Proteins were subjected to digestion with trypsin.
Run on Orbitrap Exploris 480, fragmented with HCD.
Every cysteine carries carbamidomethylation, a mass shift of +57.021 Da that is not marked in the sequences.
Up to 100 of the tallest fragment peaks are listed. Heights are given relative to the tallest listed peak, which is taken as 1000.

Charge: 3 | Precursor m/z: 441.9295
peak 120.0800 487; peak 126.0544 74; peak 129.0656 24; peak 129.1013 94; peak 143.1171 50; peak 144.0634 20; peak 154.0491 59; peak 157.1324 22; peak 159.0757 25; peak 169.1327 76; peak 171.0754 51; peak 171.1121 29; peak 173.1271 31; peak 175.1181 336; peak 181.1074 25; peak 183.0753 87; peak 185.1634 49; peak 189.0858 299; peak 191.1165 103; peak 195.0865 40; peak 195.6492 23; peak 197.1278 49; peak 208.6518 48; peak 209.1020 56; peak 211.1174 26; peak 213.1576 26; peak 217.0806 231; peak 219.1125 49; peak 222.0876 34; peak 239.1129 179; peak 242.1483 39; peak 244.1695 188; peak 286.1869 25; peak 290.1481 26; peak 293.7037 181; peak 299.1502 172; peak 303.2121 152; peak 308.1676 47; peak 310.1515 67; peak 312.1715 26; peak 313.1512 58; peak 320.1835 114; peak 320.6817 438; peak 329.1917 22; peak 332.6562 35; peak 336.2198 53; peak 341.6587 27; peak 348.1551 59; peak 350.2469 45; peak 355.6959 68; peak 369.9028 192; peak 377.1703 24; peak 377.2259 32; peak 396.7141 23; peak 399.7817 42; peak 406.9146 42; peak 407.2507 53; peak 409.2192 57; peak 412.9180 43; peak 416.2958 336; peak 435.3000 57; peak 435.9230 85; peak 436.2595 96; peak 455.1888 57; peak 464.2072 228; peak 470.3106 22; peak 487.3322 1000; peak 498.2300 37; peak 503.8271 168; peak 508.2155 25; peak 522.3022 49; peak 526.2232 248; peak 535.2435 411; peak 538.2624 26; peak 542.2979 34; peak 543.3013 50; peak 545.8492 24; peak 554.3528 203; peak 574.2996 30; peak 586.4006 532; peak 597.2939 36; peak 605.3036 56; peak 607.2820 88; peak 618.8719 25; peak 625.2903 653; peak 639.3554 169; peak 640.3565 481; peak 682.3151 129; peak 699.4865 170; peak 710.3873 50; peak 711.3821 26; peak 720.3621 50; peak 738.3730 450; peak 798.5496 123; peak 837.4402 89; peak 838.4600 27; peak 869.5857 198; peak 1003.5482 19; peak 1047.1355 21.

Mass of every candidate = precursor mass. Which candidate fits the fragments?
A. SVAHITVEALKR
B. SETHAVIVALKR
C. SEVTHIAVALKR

Chosen: B (SETHAVIVALKR). Matching the b and y ions to the spectrum gives 8 for A, 24 for B and 13 for C.

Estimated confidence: 99%
Peak identities: 143.1171: int(AV-CO) | 171.1121: int(AV) | 175.1181: y1 | 181.1074: int(HA-CO) | 185.1634: int(VI-CO) | 189.0858: a2 | 208.6518: y3(2+) | 209.1020: int(HA) | 211.1174: int(TH-CO) | 213.1576: int(VI) | 217.0806: b2 | 239.1129: int(TH) | 244.1695: y4(2+) | 286.1869: y2-NH3 | 293.7037: y5(2+) | 303.2121: y2 | 308.1676: int(HAV) | 310.1515: int(THA) | 313.1512: b6(2+) | 336.2198: y9(3+) | 350.2469: y6(2+) | 369.9028: y10(3+) | 399.7817: y7(2+) | 409.2192: int(THAV) | 412.9180: y11(3+) | 416.2958: y3 | 435.3000: y8(2+) | 435.9230: prec-H2O(3+) | 436.2595: prec-H2O(3+)+i | 455.1888: b4 | 470.3106: y4-NH3 | 487.3322: y4 | 498.2300: a5 | 503.8271: y9(2+) | 508.2155: b5-H2O | 526.2232: b5 | 554.3528: y10(2+) | 586.4006: y5 | 597.2939: a6 | 607.2820: b6-H2O | 618.8719: y11(2+) | 625.2903: b6 | 699.4865: y6 | 720.3621: b7-H2O | 738.3730: b7 | 798.5496: y7 | 837.4402: b8 | 869.5857: y8 | 1003.5482: b10-H2O